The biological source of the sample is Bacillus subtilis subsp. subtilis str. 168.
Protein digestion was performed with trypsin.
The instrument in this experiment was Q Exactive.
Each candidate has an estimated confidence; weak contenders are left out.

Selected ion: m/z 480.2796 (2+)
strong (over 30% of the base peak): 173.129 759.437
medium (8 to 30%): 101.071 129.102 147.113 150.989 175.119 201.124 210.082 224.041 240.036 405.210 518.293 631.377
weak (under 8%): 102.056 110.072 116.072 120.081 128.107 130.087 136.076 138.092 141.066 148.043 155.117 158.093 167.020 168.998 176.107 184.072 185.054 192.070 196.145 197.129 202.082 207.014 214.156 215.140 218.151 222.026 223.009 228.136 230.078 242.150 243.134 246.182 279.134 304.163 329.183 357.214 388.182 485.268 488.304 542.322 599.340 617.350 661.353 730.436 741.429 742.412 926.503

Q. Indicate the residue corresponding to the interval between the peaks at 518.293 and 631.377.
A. A gap of 113.084 fits leucine or isoleucine (L/I), residue mass 113.084.

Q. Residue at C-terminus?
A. R, arginine.

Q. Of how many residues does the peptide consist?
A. The peptide is 8 residues long.

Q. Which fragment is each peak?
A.
175.119  y1
304.163  y2
405.210  y3
518.293  y4
631.377  y5
759.437  y6
201.124  b2
329.183  b3
158.093  y1-NH3
388.182  y3-NH3
741.429  y6-H2O
742.412  y6-NH3
173.129  a2
197.129  int LT-H2O
214.156  int QL-CO
215.140  int LT
228.136  int VQ
242.150  int QL
101.071  immonium Q
102.056  immonium E

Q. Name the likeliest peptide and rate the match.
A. TVQLLTER (high, 99%)